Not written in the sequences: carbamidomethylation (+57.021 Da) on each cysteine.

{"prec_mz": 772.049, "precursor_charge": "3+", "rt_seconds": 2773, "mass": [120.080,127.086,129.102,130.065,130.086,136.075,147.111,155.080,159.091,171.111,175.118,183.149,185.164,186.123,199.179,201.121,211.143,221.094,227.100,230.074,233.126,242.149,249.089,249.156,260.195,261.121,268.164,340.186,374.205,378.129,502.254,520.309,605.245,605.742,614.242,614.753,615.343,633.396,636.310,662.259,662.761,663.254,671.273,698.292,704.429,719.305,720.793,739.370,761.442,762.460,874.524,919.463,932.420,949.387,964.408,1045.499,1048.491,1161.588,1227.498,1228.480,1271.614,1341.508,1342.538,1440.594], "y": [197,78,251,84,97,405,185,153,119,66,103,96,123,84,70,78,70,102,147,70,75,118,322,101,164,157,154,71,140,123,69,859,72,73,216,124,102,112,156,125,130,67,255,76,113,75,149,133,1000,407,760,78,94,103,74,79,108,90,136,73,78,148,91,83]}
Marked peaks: {"129.102": "y1-H2O", "130.086": "y1-NH3", "136.075": "Y immonium", "147.111": "y1", "171.111": "internal IG", "183.149": "internal LP-CO", "211.143": "internal LP", "221.094": "a2", "230.074": "internal DN", "233.126": "internal PY-CO", "242.149": "internal IGA", "249.089": "b2", "260.195": "y2", "261.121": "internal PY", "374.205": "internal LPY", "378.129": "b3", "520.309": "y4", "605.245": "b10-H2O++", "605.742": "b10-NH3++", "614.242": "b10++", "633.396": "y5", "662.259": "b11-H2O++", "662.761": "b11-NH3++", "671.273": "b11++", "704.429": "y6", "720.793": "b12++", "761.442": "y7", "874.524": "y8", "919.463": "y16++", "949.387": "b8", "1227.498": "b10", "1341.508": "b11", "1440.594": "b12"}
Suggested sequence: M(+15.99)TEVNRSDYDNVIGALPYLK, 0.99
PTMs: oxidation on M1
Calculated mass: 2313.1311 Da
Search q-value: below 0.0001
Protein match: Large ribosomal subunit protein bL35c (RPL35, Q8VZ55)
Location: 120-139
Taxon: Arabidopsis thaliana
Observed mass: 2313.125 Da
Order taken from the database: M1-T2, N5-D8, Y9-D10, P17-Y18

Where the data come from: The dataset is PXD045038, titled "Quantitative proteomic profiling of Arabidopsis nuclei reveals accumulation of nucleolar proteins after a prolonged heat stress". The biological material was derived from Arabidopsis thaliana. Recorded for this sample: strain: Col-0; material: seedling nuclei; time: 15-day-old seedlings; medium: MS medium with 1% sucrose; extract: nuclear protein extract. Proteolysis was carried out with trypsin. MS instrument: Q Exactive Plus.